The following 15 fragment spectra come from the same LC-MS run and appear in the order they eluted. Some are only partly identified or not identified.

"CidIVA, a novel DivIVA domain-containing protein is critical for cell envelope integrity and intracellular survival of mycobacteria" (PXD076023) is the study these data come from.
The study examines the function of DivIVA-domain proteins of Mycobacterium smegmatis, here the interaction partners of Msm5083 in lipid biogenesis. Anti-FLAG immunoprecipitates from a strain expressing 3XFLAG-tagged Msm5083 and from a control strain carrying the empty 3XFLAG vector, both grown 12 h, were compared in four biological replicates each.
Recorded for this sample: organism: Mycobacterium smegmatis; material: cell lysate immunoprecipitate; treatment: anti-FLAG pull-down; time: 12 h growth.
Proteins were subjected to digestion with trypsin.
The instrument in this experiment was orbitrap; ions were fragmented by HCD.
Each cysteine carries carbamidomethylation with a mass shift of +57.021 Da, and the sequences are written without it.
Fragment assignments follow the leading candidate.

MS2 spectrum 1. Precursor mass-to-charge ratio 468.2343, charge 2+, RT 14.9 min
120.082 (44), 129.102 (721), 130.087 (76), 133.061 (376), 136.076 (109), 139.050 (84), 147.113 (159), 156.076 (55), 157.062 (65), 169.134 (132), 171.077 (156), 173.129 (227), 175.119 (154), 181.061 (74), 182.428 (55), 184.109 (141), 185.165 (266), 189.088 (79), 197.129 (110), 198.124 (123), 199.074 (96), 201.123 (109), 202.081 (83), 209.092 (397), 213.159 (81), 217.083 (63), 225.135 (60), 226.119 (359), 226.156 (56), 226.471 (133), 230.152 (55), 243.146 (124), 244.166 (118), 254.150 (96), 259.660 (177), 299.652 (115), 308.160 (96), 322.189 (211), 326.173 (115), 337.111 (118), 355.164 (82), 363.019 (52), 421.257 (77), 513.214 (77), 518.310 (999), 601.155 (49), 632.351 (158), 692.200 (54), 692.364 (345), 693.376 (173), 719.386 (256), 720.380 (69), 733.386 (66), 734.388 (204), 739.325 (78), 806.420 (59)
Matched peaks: y1 +R 175.119, y2 +F 322.189, y3 +V 421.257, y4 +P 518.310, y4^2 259.660, y5 +N 632.351, y6 +S 719.386, y7 +S 806.420, b2 +ES 217.083, b2-H2O 199.074, a2 189.088, F immonium 120.082
Putative peptide: ESSNPVFR (prob. 99%)
Mods: none
Mass error: +3.4 ppm
Observed mass: 934.454 Da
Stretches of unproven order: none

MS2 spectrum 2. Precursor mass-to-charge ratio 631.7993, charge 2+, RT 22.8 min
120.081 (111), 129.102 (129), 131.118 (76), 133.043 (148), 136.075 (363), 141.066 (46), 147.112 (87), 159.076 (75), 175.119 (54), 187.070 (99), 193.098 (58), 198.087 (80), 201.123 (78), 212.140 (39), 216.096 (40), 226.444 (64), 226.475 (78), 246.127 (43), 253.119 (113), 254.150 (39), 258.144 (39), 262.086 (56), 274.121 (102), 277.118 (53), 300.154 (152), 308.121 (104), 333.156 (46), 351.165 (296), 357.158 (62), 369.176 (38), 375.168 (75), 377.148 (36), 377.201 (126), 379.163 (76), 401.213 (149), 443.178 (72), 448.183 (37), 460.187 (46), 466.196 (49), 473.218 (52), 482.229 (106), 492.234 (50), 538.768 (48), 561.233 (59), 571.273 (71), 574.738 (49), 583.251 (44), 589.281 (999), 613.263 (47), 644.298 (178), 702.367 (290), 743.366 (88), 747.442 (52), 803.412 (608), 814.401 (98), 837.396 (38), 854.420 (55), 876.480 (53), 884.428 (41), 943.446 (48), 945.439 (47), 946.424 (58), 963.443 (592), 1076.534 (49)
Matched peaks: y1 +R 175.119, y3 +PE 401.213, y6 +GAD 644.298, y7 +V 743.366, y8 +A 814.401, y9 +E 943.446, F immonium 120.081
Putative peptide: ATFEAVGADPER (prob. 85%)
Mods: none
Mass error: -7.8 ppm
Observed mass: 1261.584 Da
Stretches of unproven order: A1-F3, G7-D9, P10-E11

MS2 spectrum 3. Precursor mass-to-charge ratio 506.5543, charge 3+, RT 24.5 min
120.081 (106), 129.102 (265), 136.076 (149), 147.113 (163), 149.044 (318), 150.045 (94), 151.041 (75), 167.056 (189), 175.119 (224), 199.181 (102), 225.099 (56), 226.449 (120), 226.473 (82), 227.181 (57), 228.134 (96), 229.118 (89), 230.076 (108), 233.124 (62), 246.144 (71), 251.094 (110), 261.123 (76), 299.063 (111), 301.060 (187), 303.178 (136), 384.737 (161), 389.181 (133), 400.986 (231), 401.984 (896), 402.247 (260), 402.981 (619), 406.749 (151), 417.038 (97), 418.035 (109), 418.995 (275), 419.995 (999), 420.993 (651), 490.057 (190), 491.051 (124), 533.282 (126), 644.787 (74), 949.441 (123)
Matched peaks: y1 +R 175.119, y2 +Q 303.178, y3 +V 402.247, y4 +M 533.282, y8 949.441, y11^2 +MAH 644.787, b2 +DN 230.076
Putative peptide: DNMAHSVDDMVQR (prob. 90%)
Mods: none
Mass error: +0.8 ppm
Observed mass: 1516.641 Da
Stretches of unproven order: D1-N2, M3-H5, S6-D9

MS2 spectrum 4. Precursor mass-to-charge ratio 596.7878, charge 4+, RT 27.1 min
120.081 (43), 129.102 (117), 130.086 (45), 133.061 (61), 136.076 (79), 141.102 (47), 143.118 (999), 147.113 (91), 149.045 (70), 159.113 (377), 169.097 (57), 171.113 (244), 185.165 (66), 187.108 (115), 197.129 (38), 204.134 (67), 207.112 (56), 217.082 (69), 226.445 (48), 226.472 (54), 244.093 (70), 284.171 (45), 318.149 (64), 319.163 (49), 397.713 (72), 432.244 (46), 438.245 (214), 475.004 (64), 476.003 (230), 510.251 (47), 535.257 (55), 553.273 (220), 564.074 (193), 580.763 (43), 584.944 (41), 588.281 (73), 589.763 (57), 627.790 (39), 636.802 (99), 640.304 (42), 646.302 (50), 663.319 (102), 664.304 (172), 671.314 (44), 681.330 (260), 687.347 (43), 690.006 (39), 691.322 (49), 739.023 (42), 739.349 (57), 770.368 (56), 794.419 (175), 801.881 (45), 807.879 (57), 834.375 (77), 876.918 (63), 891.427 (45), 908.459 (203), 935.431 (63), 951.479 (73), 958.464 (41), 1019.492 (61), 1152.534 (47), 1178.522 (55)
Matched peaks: y1 +K 147.113, y2 +H 284.171, y4 +GP 438.245, y5 +D 553.273, y6 +Q 681.330, y7 +L 794.419, y7^2 397.713, y8 +N 908.459, y11^2 +QDQ 640.304, y14^2 +AYT 807.879, b2 +GL 171.113, b3 +M(ox) 318.149, y1-H2O 129.102, y1-NH3 130.086, y5-H2O 535.257, y6-H2O 663.319, y6-NH3 664.304, y8-NH3 891.427, y9-NH3 1019.492, y9-NH3^2 510.251, a2 143.118, internal-QD 244.093, Y immonium 136.076
Putative peptide: GLM(ox)TTIHAYTQDQNLQDGPHK (prob. 99%)
Mods: oxidation on M3
Mass error: -0.2 ppm
Observed mass: 2383.122 Da
Stretches of unproven order: G1-L2, T4-H7, A8-T10, Q11-Q13, G18-P19

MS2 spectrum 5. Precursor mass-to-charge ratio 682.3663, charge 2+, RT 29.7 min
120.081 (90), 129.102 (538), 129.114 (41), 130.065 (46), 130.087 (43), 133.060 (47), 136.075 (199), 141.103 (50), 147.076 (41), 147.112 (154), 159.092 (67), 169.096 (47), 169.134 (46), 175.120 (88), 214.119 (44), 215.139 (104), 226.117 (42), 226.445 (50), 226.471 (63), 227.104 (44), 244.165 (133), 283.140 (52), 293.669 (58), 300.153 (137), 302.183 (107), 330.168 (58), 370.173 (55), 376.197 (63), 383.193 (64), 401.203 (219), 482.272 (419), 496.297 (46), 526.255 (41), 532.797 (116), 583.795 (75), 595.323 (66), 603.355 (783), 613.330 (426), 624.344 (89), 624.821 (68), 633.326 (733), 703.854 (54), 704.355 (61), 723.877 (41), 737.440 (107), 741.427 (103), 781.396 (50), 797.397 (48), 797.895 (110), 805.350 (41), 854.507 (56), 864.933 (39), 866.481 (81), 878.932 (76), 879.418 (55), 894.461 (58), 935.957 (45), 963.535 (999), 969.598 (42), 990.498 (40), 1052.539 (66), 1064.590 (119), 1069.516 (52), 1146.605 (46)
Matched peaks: y1 +R 175.120, y4 +AHL 496.297, y6 +LQ 737.440, y7 +E 866.481, y8 +P 963.535, y8^2 482.272, y9 +T 1064.590, y9^2 532.797, b3 +ADI 300.153, b4 +T 401.203, b11^2 595.323, b4-H2O 383.193, internal-DIT 330.168, R immonium 129.114
Putative peptide: ADITPELQAHLR (prob. 95%)
Mods: none
Mass error: -5.5 ppm
Observed mass: 1362.718 Da
Stretches of unproven order: A1-I3, L7-Q8, A9-L11

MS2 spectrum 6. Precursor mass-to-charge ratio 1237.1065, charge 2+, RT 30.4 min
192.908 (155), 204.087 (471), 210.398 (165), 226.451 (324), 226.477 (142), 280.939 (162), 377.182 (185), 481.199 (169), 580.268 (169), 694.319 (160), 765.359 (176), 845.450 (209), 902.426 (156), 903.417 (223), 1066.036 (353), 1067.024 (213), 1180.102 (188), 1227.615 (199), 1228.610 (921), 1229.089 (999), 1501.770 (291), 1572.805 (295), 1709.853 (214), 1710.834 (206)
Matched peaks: y8 845.450, y12 1227.615, b4 481.199, b5 +V 580.268, b6 +N 694.319, b7 +A 765.359, b8 +H 902.426, p-NH3^2 1228.610
Putative peptide: DIDHVNAHATATPIGDTAEANALR (prob. 90%)
Mods: none
Mass error: -0.4 ppm
Observed mass: 2472.198 Da
Stretches of unproven order: D1-H4, A9-T12, P13-D16, T17-R24

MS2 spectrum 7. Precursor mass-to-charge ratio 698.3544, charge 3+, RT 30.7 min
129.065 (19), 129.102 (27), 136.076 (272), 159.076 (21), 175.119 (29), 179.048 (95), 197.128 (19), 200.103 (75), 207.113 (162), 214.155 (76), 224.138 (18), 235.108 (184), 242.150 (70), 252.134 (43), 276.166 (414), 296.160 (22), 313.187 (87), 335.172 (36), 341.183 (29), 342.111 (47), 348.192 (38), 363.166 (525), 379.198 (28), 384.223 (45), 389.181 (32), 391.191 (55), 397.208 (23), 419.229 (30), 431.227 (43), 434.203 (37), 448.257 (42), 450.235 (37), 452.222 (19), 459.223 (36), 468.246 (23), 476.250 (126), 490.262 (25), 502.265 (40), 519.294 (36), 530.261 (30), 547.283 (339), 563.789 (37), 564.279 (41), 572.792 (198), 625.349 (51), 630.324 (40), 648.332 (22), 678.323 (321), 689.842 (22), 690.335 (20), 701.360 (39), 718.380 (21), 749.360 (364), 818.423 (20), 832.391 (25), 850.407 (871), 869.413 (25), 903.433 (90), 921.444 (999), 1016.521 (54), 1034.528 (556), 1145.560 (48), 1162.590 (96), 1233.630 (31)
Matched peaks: y13^2 625.349, y15^2 +AD 718.380, y17^2 +AE 818.423, b2 +SA 159.076, y1-H2O 129.102
Putative peptide: SAVEAAEADPDVHAVVVTGAGK (prob. 60%)
Observed mass: 2092.041 Da
Probable co-eluting peptide: YAQLATAMGVDTR (2+, m/z 698.85): y1 175.119, b2 235.108, y2 276.166, b3 363.166, y3 391.191, b4 476.250, y4 490.262, b5 547.283, b6 648.332, y6 678.323, y7 749.360, b8 850.407, y9 921.444, y10 1034.528, y11 1162.590, y12 1233.630

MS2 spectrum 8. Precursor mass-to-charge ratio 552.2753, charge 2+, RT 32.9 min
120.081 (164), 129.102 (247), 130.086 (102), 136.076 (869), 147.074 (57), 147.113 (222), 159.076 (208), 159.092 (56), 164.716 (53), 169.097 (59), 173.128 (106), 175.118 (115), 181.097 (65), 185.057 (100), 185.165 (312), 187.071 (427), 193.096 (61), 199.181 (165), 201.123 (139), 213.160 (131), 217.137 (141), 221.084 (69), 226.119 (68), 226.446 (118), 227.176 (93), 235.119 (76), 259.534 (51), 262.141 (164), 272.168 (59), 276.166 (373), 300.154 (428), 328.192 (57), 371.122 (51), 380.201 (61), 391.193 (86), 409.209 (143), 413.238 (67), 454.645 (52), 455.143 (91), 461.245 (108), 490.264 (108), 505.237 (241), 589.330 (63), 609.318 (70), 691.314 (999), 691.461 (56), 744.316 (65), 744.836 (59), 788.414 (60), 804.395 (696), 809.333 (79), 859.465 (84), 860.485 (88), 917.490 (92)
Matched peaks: y1 +R 175.118, y2 +T 276.166, y3 +D 391.193, y4 +N 505.237, y5 +W 691.314, y6 +L 804.395, y7 +L 917.490, b2 +DA 187.071, b3 +L 300.154, b4 +L 413.238, a2 159.076, internal-LL-CO 199.181, internal-LL 227.176, W immonium 159.092
Putative peptide: DALLWNDTR (prob. 99%)
Mods: none
Mass error: -4.2 ppm
Observed mass: 1102.536 Da
Stretches of unproven order: D1-A2

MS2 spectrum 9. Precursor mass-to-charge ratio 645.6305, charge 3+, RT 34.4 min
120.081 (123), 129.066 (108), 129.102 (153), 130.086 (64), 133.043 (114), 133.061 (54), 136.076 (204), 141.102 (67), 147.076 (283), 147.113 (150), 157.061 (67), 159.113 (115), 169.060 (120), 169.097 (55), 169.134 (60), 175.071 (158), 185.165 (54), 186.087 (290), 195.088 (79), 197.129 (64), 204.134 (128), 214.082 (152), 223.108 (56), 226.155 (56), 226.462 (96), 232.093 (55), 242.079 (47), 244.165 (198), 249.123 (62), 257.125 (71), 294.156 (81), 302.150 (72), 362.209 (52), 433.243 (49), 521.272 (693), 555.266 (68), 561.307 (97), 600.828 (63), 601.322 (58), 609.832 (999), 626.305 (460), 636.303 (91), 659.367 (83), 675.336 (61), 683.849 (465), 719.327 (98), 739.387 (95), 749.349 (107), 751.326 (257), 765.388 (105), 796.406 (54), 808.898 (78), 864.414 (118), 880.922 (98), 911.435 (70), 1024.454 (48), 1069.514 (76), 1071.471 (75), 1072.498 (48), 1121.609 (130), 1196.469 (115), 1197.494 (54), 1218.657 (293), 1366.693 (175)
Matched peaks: y1 +K 147.113, y2 +G 204.134, y5 +PGY 521.272, y6 +D 636.303, y7 +D 751.326, y8 +L 864.414, b2 +GH 195.088, b3 +V 294.156, b5 +FN 555.266, b6 +A 626.305, b7 +L 739.387, b8 +G 796.406, b9 +D 911.435, b10 +C 1071.471, y1-H2O 129.102, y1-NH3 130.086, F immonium 120.081, C(cam) immonium 133.043, Y immonium 136.076
Putative peptide: GHVFNALGDCLDDPGYGK (prob. 99%)
Mods: only the fixed ones
Mass error: +3.5 ppm
Observed mass: 1933.870 Da
Stretches of unproven order: G1-H2, F4-N5, P14-Y16

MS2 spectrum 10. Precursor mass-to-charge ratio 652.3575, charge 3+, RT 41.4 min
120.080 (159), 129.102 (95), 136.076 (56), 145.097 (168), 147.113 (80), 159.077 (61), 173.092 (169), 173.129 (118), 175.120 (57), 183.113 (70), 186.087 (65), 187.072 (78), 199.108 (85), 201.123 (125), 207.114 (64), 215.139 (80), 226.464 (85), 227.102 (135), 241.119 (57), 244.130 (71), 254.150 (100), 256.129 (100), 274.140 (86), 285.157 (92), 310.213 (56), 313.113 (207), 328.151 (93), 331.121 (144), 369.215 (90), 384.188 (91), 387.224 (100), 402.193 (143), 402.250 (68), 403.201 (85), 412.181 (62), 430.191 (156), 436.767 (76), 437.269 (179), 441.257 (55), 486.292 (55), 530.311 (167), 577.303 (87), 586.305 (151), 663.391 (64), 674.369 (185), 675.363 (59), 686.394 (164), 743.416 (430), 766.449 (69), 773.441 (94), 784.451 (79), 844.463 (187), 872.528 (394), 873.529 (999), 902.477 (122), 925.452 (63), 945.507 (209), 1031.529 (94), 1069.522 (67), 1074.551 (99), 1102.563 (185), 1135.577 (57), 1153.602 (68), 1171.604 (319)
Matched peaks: y1 +R 175.120, y3 +LN 402.250, y4 +Q 530.311, y6 +GV 686.394, y7 +G 743.416, y8 +T 844.463, y9 +T 945.507, y10 +E 1074.551, y11 +P 1171.604, y11^2 586.305, b2 +TA 173.092, b3 +T 274.140, b4 +L 387.224, b5 +V 486.292, b8 +ANL 784.451, y11-H2O 1153.602, y11-H2O^2 577.303, b3-H2O 256.129, b4-H2O 369.215, b8-H2O 766.449, a2 145.097, internal-VAN 285.157, internal-PET 328.151
Putative peptide: TATLVANLPETTGGVQLNR (prob. 99%)
Mods: none
Mass error: +1.2 ppm
Observed mass: 1954.051 Da
Stretches of unproven order: T1-A2, A6-L8, G14-V15, L17-N18
Probable co-eluting peptide: VTAEEVVDDVVK (2+, m/z 651.84): y1 147.113, b2 201.123, y6 674.369, y7 773.441, y8 902.477, y9 1031.529, y10 1102.563

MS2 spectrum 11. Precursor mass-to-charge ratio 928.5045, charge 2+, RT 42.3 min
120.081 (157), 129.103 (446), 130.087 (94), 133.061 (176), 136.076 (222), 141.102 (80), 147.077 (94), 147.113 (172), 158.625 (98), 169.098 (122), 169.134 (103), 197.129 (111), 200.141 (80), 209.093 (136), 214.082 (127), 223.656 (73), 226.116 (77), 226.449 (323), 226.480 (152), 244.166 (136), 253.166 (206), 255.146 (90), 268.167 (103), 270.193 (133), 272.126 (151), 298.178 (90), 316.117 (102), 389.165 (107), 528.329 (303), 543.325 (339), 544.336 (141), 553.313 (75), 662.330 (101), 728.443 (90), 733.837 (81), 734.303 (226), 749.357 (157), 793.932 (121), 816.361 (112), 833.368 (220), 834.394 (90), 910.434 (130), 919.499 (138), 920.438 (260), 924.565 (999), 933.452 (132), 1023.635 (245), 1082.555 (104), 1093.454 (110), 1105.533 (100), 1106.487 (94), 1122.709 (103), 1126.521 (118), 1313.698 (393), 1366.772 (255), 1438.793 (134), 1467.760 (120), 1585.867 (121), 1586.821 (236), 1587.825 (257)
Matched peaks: y1 +K 147.113, y4 +PQR 528.329, y6 +SI 728.443, y8 +PV 924.565, y9 +V 1023.635, y10 +V 1122.709, y12 +DE 1366.772, b3 +DGV 272.126, b7 734.303, b8 +V 833.368, y1-H2O 129.103, y1-NH3 130.087, p-H2O^2 919.499, internal-SIP 298.178, internal-ADE 316.117, F immonium 120.081
Putative peptide: DGVFADEVVPVSIPQRK (prob. 90%)
Mods: none
Mass error: +5.6 ppm
Observed mass: 1854.994 Da
Stretches of unproven order: D1-V3, F4-A5, D6-E7, P10-V11, S12-I13, P14-R16

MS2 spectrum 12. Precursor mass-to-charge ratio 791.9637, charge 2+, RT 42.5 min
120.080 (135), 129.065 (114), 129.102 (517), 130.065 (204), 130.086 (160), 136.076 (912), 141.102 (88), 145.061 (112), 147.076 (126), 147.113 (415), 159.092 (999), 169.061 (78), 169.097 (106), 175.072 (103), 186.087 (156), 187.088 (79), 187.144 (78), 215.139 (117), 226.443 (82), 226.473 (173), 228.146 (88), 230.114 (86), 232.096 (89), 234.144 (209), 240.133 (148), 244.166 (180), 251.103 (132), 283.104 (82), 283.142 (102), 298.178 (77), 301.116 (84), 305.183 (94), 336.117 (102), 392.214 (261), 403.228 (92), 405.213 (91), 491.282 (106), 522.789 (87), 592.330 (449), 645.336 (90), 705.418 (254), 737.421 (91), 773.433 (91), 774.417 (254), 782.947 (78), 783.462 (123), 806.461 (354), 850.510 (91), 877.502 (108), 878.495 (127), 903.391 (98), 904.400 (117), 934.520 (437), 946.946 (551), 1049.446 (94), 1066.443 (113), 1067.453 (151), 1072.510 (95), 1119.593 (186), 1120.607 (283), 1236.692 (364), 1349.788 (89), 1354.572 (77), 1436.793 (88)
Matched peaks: y1 +K 147.113, y2 +S 234.144, b2 +AR 228.146, b7 737.421, b8 +I 850.510, b12 1236.692, b13 +L 1349.788, b14 +S 1436.793, y1-H2O 129.102, y1-NH3 130.086, p-H2O^2 782.947, p-NH3^2 783.462
Putative peptide: ARPLGIEIVTADLSK (prob. 90%)
Mods: none
Mass error: +2.4 ppm
Observed mass: 1581.913 Da
Stretches of unproven order: A1-R2, P3-E7, V9-D12

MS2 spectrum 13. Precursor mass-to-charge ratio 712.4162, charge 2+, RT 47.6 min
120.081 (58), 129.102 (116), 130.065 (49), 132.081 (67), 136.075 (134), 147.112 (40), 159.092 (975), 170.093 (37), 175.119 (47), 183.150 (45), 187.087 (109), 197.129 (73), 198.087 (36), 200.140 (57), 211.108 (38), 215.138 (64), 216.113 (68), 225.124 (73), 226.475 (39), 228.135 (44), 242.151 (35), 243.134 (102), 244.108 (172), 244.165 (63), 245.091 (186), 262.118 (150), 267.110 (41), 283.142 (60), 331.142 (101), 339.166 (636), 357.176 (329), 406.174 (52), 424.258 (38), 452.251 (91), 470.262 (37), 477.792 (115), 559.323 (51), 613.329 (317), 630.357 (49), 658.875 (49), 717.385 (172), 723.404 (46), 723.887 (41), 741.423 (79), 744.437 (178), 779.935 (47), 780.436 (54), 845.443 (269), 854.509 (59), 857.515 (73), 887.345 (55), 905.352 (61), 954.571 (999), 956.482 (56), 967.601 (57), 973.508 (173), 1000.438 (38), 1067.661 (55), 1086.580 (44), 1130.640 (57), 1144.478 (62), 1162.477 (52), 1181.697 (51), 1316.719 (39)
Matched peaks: y1 +R 175.119, y7 744.437, y8 +I 857.515, y9 +P 954.571, y9^2 477.792, y10 +L 1067.661, y11 +N 1181.697, b2 +EL 243.134, b3 +N 357.176, b4 +L 470.262, b2-H2O 225.124, b3-H2O 339.166, b4-H2O 452.251, a2 215.138
Putative peptide: ELNLPIGSVIVNR (prob. 99%)
Mods: none
Mass error: -1.1 ppm
Observed mass: 1422.818 Da
Stretches of unproven order: E1-L2, G7-N12

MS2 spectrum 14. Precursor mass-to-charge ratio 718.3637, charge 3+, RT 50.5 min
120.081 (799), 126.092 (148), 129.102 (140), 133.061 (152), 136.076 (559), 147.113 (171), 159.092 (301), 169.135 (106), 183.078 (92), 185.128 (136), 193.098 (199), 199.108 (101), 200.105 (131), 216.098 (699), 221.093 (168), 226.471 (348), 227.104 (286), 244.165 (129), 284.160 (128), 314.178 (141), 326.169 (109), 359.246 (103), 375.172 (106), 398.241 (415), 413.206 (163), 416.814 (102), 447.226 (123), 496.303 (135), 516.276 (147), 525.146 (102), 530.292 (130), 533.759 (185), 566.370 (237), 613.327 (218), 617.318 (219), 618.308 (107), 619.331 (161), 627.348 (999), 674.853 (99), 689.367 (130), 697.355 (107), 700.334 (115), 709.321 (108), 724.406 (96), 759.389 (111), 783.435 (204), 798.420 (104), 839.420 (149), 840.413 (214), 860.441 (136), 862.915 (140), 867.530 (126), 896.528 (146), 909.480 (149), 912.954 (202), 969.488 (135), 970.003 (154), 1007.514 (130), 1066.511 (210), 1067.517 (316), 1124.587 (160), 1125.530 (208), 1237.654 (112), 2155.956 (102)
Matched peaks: y3 +LAR 359.246, y4 +H 496.303, y6 +LD 724.406, y8 +NA 909.480, y10 +TN 1124.587, y11 +I 1237.654, y11^2 619.331, y16^2 912.954, y17^2 +I 969.488, b2 +TN 216.098, y12-H2O^2 674.853, b4-NH3 413.206
Putative peptide: TNITEIDEITNNALDHLAR (prob. 90%)
Mods: none
Mass error: -3.1 ppm
Observed mass: 2152.069 Da
Stretches of unproven order: T1-N2, T4-E8, T10-N11, N12-A13, L14-D15, L17-R19

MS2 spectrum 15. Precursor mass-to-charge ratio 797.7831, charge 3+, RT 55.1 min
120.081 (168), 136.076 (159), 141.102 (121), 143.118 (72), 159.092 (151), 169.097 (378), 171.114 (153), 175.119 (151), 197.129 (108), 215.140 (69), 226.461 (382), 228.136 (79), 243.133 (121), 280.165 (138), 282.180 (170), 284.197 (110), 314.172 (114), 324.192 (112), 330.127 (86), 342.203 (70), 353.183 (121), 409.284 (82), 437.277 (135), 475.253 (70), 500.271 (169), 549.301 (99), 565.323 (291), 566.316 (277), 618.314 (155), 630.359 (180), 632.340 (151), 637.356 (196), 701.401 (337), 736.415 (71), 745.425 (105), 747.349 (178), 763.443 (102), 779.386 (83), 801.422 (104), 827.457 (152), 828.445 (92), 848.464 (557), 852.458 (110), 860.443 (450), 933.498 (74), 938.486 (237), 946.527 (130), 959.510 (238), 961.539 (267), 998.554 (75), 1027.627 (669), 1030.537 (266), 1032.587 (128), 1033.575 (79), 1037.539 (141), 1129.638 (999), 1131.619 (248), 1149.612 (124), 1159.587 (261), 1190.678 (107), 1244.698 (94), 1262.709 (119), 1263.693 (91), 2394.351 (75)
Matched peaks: y1 +R 175.119, y5 630.359, y6 +A 701.401, y7 +F 848.464, y8 +L 961.539, y9 +A 1032.587, y10 +P 1129.638, y10^2 565.323, y18^2 946.527, b2 +AV 171.114, b3 +L 284.197, b5 +TD 500.271, b9 852.458, b12 +PVT 1149.612, b13 +I 1262.709, b12-H2O 1131.619, b13-H2O 1244.698, a2 143.118, internal-PA-CO 141.102, internal-PA 169.097, internal-PV 197.129, internal-LT 215.140, internal-QV 228.136, internal-IPA 282.180, internal-PGPT 353.183, internal-PGPTPV 549.301, F immonium 120.081
Putative peptide: AVLTDPGPTPVTIPALFAEQVVR (prob. 99%)
Mods: none
Mass error: +2.7 ppm
Observed mass: 2390.327 Da
Stretches of unproven order: A1-V2, T4-D5, P6-T9, P10-T12, E19-V22